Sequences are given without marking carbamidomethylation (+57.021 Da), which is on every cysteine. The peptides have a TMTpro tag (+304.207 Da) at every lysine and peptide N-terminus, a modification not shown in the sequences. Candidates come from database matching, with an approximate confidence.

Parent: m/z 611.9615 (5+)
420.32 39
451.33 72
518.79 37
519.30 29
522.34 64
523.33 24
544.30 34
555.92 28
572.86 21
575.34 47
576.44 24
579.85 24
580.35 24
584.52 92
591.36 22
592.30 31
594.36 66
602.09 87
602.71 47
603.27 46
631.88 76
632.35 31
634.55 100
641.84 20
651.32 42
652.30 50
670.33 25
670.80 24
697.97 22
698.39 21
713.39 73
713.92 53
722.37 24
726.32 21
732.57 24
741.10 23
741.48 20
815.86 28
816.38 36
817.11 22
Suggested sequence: IKADIIYPGHGPVIHNAEAK
Assignment confidence: near certain
Theoretical neutral mass: 3054.7800 Da
Precursor mass error: -2.9 ppm
Bonds covered: 11 of 19
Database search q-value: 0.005
From protein: Endoribonuclease LACTB2 (LACTB2, Q53H82)
Precursor neutral mass: 3054.771 Da
Stretches of unproven order: I1-D4, P8-H10, P12-H15
Ion assignments:
- 451.33: y1
- 518.79: b4^2+
- 522.34: y2
- 523.33: y2 iso1
- 575.34: b5^2+
- 592.30: b11^3+
- 631.88: b6^2+
- 641.84: y9^2+
- 651.32: y3
- 670.33: y10^2+
- 713.39: b7^2+
- 722.37: y4
- 741.10: b15^3+
- 816.38: y13^2+

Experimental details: Biological source: Homo sapiens. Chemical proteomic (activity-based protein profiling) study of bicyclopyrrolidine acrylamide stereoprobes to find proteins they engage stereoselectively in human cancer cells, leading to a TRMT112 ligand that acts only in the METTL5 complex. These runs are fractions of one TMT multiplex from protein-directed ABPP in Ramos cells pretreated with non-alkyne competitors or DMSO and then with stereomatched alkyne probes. Sample conditions: strain: Ramos; material: cells; extract: streptavidin enrichment of probe-labelled proteins (protein-directed ABPP); method: TMT multiplex, MS3, Orbitrap; multiplexed conditions: DMSO or competitors FWG-1A, FWG-1B, FWG-2A, FWG-2B (50 µM, 3 h) followed by alkyne probes FWG-3A, FWG-3B, FWG-4A, FWG-4B (10 µM, 1 h); fraction: 09. Proteolysis: trypsin. Fragment ions were generated by CID. Fragment masses are of low resolution, good to about 0.5 m/z.